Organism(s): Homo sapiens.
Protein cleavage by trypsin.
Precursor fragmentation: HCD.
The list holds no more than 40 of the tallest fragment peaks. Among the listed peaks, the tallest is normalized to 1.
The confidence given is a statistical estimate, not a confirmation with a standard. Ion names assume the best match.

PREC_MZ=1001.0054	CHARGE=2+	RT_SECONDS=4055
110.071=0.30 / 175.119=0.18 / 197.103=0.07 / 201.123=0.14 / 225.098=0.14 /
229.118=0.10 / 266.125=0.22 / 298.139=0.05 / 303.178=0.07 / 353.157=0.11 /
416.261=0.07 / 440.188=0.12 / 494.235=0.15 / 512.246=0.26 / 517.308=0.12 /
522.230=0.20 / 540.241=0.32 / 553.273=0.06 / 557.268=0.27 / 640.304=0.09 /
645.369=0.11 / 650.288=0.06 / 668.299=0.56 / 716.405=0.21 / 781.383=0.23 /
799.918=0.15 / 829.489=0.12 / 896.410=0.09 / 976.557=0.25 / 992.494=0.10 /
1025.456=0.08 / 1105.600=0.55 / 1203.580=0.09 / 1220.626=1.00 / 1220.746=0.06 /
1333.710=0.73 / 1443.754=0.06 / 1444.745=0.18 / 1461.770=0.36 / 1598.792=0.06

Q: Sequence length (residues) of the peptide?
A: Residue count: 17.

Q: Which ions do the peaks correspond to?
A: imm(H) (110.071) | y1 (175.119) | SH-CO internal (197.103) | a2 (201.123) | SH internal (225.098) | b2 (229.118) | HQ internal (266.125) | b3-H2O (298.139) | y2 (303.178) | SHQ internal (353.157) | y3 (416.261) | SSHQ internal (440.188) | HQLN(deam) internal (494.235) | a5 (512.246) | y4 (517.308) | b5-H2O (522.230) | b5 (540.241) | a6 (640.304) | y5 (645.369) | b6-H2O (650.288) | b6 (668.299) | y6 (716.405) | b7 (781.383) | y13++ (799.918) | y7 (829.489) | b8 (896.410) | y8 (976.557) | parent-NH3++ (992.494) | b9 (1025.456) | y9 (1105.600) | y10 (1220.626) | y11 (1333.710) | y12-H2O (1443.754) | y12-NH3 (1444.745) | y12 (1461.770)

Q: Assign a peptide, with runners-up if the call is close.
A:
1) DLSSHQLN(deam)EFLAQTLQR	near certain